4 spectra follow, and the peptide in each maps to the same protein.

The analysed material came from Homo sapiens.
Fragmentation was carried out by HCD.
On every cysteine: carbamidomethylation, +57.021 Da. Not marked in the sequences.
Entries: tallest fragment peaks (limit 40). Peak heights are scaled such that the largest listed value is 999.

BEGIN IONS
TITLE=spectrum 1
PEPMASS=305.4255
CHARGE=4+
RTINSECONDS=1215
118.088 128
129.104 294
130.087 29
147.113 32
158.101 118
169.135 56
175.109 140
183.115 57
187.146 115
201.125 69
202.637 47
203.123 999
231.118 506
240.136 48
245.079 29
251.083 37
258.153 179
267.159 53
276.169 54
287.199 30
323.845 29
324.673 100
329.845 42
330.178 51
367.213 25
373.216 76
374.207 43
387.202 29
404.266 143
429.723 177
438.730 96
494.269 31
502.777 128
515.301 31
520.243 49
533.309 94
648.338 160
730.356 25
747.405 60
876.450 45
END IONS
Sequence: TLKEVDETRK
Probability: 99%
Peak annotations: 129.104 (y1-H2O), 258.153 (y4-H2O++), 429.723 (y7-H2O++), 648.338 (y5), 404.266 (y3), 502.777 (y8++), 187.146 (a2), 324.673 (y5++), 438.730 (y7++), 533.309 (y4), 373.216 (y9+++), 747.405 (y6), 267.159 (y4++), 202.637 (y3++), 876.450 (y7), 374.207 (y6++), 147.113 (y1), 515.301 (y4-H2O), 494.269 (y8-NH3++), 130.087 (y1-NH3), 387.202 (int. ETR)

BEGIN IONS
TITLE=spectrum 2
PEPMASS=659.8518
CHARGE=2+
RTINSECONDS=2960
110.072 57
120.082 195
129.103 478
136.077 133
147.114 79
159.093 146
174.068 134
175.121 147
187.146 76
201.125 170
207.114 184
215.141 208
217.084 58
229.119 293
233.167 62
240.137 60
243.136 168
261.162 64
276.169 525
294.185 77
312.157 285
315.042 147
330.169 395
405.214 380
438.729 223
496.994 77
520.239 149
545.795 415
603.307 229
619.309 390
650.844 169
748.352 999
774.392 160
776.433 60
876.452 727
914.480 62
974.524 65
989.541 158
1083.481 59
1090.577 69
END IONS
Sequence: IDTLKEVDETR
Probability: 99%
Peak annotations: 748.352 (y6), 876.452 (y7), 276.169 (y2), 545.795 (y9++), 330.169 (b3), 619.309 (y5), 405.214 (y3), 229.119 (b2), 312.157 (b3-H2O), 603.307 (y10++), 438.729 (y7++), 215.141 (int. TL), 201.125 (a2), 650.844 (precursor-H2O++), 989.541 (y8), 520.239 (y4), 175.121 (y1), 187.146 (int. TL-CO), 1090.577 (y9), 914.480 (b8), 217.084 (int. DT)

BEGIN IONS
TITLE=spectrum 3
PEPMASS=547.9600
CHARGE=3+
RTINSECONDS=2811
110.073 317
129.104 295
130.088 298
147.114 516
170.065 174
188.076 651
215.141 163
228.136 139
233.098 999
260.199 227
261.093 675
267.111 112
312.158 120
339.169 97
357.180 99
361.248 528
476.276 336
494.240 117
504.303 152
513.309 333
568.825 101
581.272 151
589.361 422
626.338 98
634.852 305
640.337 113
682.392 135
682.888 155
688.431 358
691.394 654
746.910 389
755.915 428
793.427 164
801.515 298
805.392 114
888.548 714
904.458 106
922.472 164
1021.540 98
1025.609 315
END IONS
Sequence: MELNEHSLVIDTLK
Probability: 99%
Peak annotations: 233.098 (a2), 888.548 (y8), 261.093 (b2), 691.394 (y12++), 361.248 (y3), 147.114 (y1), 755.915 (y13++), 589.361 (y5), 746.910 (y13-H2O++), 688.431 (y6), 476.276 (y4), 513.309 (y9++), 110.073 (imm. H), 1025.609 (y9), 634.852 (y11++), 801.515 (y7), 130.088 (y1-NH3), 129.104 (y1-H2O), 260.199 (y2), 215.141 (int. TL), 682.888 (y12-H2O++ isotope), 504.303 (y9-H2O++), 228.136 (int. LN), 682.392 (y12-H2O++), 494.240 (int. LNEH), 267.111 (int. EH), 568.825 (y10-H2O++), 357.180 (int. ELN), 626.338 (y11-NH3++), 339.169 (int. ELN-H2O)

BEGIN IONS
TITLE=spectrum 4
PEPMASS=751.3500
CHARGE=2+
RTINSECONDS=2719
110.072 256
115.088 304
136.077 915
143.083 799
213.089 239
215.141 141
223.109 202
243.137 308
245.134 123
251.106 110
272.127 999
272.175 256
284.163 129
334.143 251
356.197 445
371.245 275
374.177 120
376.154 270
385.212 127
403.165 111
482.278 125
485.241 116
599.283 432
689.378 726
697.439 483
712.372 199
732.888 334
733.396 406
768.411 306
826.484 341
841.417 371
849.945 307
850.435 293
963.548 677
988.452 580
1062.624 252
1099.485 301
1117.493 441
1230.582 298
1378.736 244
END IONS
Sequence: AAELEM[+15.9949]ELNEHSL
Probability: 99%
Peak annotations: 272.127 (b3), 143.083 (b2), 988.452 (y8), 356.197 (y3), 1117.493 (y9), 599.283 (y5), 841.417 (y7), 243.137 (int. EL), 115.088 (a2), 1099.485 (y9-H2O), 1230.582 (y10), 110.072 (imm. H), 712.372 (y6), 215.141 (int. EL-CO), 385.212 (b4), 485.241 (y4)

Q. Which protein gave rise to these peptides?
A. Prefoldin subunit 2 (PFDN2, Q9UHV9).

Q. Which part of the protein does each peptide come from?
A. AAELEMELNEHSL (44-56), MELNEHSLVIDTLK (49-62), IDTLKEVDETR (58-68), TLKEVDETRK (60-69).

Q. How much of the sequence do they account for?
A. 17% (26 of 154 residues).